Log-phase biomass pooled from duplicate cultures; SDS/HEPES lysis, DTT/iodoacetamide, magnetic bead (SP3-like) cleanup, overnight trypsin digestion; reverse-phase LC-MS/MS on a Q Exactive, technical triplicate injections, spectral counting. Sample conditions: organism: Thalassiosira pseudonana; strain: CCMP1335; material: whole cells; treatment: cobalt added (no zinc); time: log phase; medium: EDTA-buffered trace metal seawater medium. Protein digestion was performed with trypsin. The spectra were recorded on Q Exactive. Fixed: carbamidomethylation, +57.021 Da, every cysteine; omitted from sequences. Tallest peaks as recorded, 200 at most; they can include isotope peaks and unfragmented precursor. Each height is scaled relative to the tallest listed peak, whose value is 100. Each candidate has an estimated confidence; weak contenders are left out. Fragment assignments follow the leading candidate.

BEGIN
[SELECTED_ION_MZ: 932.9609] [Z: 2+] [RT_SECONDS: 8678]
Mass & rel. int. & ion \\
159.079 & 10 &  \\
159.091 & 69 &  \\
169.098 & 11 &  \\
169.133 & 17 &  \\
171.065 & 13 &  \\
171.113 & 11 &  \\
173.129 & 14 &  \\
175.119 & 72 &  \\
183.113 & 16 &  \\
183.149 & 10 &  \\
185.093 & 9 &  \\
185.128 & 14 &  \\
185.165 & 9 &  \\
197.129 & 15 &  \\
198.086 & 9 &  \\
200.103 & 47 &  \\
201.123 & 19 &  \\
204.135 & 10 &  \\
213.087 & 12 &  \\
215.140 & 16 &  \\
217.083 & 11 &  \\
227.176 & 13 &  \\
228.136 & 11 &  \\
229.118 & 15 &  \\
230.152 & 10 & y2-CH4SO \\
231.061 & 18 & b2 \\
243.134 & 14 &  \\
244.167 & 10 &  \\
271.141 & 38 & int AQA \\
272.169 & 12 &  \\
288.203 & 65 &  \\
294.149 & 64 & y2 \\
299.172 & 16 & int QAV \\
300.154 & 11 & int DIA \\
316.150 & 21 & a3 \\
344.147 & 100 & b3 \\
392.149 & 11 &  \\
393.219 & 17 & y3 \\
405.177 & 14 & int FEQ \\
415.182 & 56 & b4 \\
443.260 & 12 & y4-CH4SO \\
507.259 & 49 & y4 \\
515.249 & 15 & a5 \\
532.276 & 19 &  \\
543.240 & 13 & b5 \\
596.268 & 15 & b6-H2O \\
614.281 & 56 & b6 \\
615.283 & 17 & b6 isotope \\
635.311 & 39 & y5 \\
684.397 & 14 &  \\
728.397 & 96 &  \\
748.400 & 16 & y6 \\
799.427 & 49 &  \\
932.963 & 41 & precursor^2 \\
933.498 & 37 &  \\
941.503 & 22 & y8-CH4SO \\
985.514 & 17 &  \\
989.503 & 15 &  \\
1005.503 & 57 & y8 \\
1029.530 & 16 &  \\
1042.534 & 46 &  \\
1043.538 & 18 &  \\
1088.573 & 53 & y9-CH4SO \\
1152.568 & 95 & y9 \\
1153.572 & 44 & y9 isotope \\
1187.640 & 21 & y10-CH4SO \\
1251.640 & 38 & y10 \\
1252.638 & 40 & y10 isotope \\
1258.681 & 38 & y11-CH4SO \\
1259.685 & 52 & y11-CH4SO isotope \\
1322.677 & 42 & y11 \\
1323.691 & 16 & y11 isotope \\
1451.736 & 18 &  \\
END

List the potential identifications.
DDIAQAVFEQLQNVM[Oxidation]K
Est. probability: 99%

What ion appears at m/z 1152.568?
Identity of m/z 1152.568: y9 - the last 9 residues (FEQLQNVMK), charge 1+.

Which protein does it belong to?
Band 7 domain-containing protein (THAPSDRAFT_40630, B8C1Y2, Thalassiosira pseudonana), residues 130 to 145.